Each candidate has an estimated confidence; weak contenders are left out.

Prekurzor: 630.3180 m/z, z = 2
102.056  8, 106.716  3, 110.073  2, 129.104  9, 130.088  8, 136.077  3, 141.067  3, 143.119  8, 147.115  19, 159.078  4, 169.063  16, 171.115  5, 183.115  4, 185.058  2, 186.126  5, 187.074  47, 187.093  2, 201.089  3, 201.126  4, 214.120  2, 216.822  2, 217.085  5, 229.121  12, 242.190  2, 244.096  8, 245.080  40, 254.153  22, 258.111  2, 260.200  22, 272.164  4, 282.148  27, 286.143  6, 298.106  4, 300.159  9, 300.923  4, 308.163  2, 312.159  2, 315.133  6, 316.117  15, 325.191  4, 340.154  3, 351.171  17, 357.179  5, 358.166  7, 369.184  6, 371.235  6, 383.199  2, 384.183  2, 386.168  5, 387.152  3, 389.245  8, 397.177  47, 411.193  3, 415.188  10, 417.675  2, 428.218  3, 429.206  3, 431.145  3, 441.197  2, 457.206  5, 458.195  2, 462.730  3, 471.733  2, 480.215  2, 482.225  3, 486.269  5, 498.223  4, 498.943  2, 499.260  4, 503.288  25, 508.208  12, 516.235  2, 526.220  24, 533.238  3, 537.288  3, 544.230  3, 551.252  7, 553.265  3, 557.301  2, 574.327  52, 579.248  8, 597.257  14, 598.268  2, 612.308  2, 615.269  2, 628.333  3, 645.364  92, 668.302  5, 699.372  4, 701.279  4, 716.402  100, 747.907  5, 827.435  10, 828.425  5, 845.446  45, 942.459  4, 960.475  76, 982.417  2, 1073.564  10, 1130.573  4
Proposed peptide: EGLDEAAANELK
Estimated confidence: almost certain, 99%
Modified residues: none
Formula: C52H86N14O22
Bond coverage: 11 of 11
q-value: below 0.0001
Order taken from the database: none
Fragment ions: 102.056 [a1], 129.104 [y1-18], 130.088 [y1-17], 143.119 [int(GL-28)], 147.115 [y1], 159.078 [a2], 169.063 [b2-18], 171.115 [int(GL)], 187.074 [b2], 201.089 [int(EA)], 201.126 [int(LD-28)], 214.120 [int(AAA)], 217.085 [int(DE-28)], 229.121 [int(LD)], 242.190 [y2-18], 244.096 [int(NE)], 245.080 [int(DE)], 260.200 [y2], 272.164 [a3], 282.148 [b3-18], 286.143 [int(GLD)], 298.106 [int(DEA-18)], 300.159 [b3], 315.133 [int(ANE)], 316.117 [int(DEA)], 340.154 [int(LDE-18)], 357.179 [int(NEL)], 358.166 [int(LDE)], 371.235 [y3-18], 389.245 [y3], 397.177 [b4-18], 415.188 [b4], 428.218 [int(ANEL)], 429.206 [int(LDEA)], 471.733 [y9-18^2+], 503.288 [y4], 516.235 [a5], 526.220 [b5-18], 537.288 [y10^2+], 544.230 [b5], 557.301 [y5-17], 574.327 [y5], 597.257 [b6-18], 615.269 [b6], 628.333 [y6-17], 645.364 [y6], 668.302 [b7-18], 699.372 [y7-17], 716.402 [y7], 827.435 [y8-18], 828.425 [y8-17], 845.446 [y8], 942.459 [y9-18], 960.475 [y9], 982.417 [b10-18], 1073.564 [y10], 1130.573 [y11]

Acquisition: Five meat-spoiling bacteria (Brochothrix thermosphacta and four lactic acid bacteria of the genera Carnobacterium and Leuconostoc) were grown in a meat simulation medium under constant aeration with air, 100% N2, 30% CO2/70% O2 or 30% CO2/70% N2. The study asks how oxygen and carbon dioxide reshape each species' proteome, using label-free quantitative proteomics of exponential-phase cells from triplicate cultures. Recorded for this sample: material: bacterial cells; medium: meat simulation medium; time: exponential growth phase. The sample was digested using trypsin. The measurements used Q Exactive HF-X as the mass spectrometer and HCD for fragmentation.